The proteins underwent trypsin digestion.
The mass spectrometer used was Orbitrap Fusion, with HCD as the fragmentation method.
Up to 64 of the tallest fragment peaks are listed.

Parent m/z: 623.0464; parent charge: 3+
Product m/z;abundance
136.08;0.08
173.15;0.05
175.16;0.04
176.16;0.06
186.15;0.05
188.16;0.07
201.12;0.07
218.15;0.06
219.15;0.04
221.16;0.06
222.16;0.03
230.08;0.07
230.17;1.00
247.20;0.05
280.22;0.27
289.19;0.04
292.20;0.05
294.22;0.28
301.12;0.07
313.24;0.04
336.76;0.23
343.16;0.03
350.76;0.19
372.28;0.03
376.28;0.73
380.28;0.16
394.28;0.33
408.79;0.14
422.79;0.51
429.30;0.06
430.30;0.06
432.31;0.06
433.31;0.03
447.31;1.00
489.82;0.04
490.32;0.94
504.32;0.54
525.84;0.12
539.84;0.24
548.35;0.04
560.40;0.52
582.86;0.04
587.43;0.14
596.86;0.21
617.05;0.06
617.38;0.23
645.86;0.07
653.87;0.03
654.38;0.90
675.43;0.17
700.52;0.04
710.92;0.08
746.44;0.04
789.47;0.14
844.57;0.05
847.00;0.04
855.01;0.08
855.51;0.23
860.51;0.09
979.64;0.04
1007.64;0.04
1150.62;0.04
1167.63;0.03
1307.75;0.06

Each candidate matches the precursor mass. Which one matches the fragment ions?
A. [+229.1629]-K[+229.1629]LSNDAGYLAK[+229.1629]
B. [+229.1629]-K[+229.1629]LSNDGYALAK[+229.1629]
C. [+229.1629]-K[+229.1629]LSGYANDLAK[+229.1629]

Candidate C, [+229.1629]-K[+229.1629]LSGYANDLAK[+229.1629]. Ion types: b and y; matched: 13 for A, 13 for B and 22 for C.

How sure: 0.99
Assignments: y1 376.28; y2 447.31; y3 560.40; y4 675.43; y5 789.47; y6 860.51; y9 1167.63; b1 587.43; b1++ 294.22; b2 700.52; b2++ 350.76; b3++ 394.28; b4 844.57; b4++ 422.79; b5 1007.64; b5++ 504.32; b6++ 539.84; b7++ 596.86; b8 1307.75; b8++ 654.38; b9++ 710.92; b10++ 746.44; y2-H2O 429.30; b8-NH3++ 645.86; a5 979.64; precursor-H2O+++ 617.05; precursor-NH3+++ 617.38; internal LS 201.12; internal ND 230.08; internal AND 301.12; internal NDL 343.16; imm. Y 136.08; intact tag 230.17